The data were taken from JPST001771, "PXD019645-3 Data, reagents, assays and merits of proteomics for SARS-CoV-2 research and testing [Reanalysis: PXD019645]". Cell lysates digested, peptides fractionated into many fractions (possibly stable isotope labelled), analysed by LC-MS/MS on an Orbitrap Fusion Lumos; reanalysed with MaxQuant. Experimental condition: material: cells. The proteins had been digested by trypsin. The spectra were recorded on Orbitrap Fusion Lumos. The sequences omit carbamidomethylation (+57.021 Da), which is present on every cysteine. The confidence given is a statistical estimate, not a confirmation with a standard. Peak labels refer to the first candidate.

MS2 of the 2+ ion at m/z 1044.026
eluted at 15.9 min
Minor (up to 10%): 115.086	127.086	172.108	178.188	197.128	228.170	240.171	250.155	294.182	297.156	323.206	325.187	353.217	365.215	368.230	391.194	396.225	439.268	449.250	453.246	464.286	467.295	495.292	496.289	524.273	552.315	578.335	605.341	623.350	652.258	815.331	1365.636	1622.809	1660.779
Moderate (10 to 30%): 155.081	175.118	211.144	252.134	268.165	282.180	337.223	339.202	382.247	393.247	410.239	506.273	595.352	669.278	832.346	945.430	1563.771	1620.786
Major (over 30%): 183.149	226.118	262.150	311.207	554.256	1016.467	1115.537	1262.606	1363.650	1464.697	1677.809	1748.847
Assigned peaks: 1464.697 y12, 1677.809 y15, 554.256 y4, 1016.467 y8, 226.118 b3, 311.207 a4, 1748.847 y16, 1262.606 y10, 1363.650 y11, 183.149 internal PL-CO, 1115.537 y9, 262.150 y2, 1620.786 y14, 832.346 y6, 339.202 b4, 1563.771 y13, 945.430 y7, 410.239 b5, 382.247 a5, 268.165 internal GPL, 211.144 internal PL, 669.278 y5, 175.118 y1, 155.081 internal GP, 282.180 internal PLA, 595.352 a8, 506.273 b7-H2O, 396.225 internal PLAGG, 449.250 b6-H2O, 623.350 b8, 495.292 internal PLAGGV, 605.341 b8-H2O, 391.194 y3, 652.258 y5-NH3, 1660.779 y15-NH3, 127.086 internal GP-CO
Putative peptide: AGPLAGGVTTFVALYDYESR - 99%
Molecular formula: C95H143N23O30
Monoisotopic mass: 2086.0371 Da
Measured neutral mass: 2086.037 Da
Residues whose order the peaks leave open: A1-P3